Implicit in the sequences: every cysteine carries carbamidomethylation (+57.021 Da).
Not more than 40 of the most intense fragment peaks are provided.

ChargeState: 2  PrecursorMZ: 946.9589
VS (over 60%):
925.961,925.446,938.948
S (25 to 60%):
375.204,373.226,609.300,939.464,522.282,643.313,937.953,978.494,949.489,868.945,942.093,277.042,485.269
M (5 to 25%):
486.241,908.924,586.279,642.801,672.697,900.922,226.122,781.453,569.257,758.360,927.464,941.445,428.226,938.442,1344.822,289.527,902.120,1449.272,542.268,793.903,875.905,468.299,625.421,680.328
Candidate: no confident match

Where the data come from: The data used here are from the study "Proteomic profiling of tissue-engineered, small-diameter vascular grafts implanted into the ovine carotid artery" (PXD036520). Taxon: Ovis aries. The peptides result from digestion with trypsin. Spectrometer: timsTOF Pro.